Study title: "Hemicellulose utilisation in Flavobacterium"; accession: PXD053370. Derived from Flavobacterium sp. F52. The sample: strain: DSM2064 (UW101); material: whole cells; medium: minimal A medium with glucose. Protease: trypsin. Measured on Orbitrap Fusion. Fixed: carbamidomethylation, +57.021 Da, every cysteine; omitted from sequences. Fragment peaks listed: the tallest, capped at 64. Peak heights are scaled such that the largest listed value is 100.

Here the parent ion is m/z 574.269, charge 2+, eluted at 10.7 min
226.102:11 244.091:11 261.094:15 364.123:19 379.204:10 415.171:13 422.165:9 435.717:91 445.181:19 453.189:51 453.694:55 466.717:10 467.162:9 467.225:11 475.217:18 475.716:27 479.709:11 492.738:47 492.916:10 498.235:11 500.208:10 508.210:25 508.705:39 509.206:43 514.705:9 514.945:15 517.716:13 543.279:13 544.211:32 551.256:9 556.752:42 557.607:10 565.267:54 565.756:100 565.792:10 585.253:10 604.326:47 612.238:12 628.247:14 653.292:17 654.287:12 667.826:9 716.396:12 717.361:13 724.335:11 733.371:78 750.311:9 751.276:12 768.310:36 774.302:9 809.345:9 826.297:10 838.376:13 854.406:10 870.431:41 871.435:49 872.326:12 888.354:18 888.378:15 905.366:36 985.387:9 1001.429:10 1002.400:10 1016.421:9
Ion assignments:
ion	m/z
y5+	604.326
y6+	733.371
y7+	870.431
y7++	435.717
y8++	492.738
b3+	415.171
b4+	544.211
b6+	774.302
b7+	888.354
b8+	1001.429
p-H2O++	565.267
p-NH3++	565.756
Proposed peptide: YNHETENLK
Estimated probability: 0.99
Modifications: none
Molecular formula: C49H74N14O18
Calculated monoisotopic mass: 1146.5306 Da
Share of listed intensity explained: 38%
Precursor neutral mass: 1146.523 Da
Stretches of unproven order: T5-E6